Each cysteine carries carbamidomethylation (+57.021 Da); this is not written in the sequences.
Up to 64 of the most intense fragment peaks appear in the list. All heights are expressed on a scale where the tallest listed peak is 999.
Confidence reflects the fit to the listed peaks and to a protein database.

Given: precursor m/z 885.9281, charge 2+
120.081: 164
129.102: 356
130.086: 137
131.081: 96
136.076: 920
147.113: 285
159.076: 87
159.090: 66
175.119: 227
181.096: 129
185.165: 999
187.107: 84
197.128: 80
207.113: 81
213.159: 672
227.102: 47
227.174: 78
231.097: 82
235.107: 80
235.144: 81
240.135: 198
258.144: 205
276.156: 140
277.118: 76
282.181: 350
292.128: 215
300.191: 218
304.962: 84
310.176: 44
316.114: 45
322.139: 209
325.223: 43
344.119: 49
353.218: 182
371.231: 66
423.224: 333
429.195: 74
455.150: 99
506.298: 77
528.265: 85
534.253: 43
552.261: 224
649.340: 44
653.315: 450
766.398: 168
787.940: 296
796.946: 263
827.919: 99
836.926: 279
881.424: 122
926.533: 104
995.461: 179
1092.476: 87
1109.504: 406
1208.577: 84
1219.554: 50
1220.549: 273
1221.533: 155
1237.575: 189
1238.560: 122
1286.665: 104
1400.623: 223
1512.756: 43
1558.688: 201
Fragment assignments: {"imm. F": 120.081, "y1-H2O": 129.102, "y1-NH3": 130.086, "internal SA-CO": 131.081, "imm. Y": 136.076, "y1": 147.113, "internal SA": 159.076, "a2": 185.165, "internal VS": 187.107, "internal AY-CO": 207.113, "b2": 213.159, "internal TE": 231.097, "internal AY": 235.107, "y2-H2O": 258.144, "y2": 276.156, "internal EF": 277.118, "b3-H2O": 282.181, "internal YQ": 292.128, "b3": 300.191, "internal SAY": 322.139, "internal NND": 344.119, "b4-H2O": 353.218, "b4": 371.231, "y3": 423.224, "y4-H2O": 534.253, "y4": 552.261, "y5": 653.315, "y6": 766.398, "y7": 881.424, "y8": 995.461, "y9-NH3": 1092.476, "y9": 1109.504, "y10-H2O": 1219.554, "y10-NH3": 1220.549, "y10": 1237.575, "y11": 1400.623, "y13": 1558.688}
Top candidate: LVSAYQNNDITEFEK
How sure: 0.99
Modified residues: none
Formula: C78H119N19O28
Precursor error: -3.1 ppm
Intensity explained: 74%
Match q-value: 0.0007
Organism: Mus musculus
Observed mass: 1769.842 Da
Specificity: one end was not made by the enzyme
Residues the ladder does not order: L1-V2

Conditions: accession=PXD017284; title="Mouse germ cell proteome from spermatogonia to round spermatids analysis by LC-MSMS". The sample analysed here came from Mus musculus. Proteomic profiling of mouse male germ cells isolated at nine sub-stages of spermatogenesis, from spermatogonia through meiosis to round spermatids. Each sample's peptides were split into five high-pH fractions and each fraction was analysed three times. Digest: trypsin. Measured on Q Exactive HF (HCD).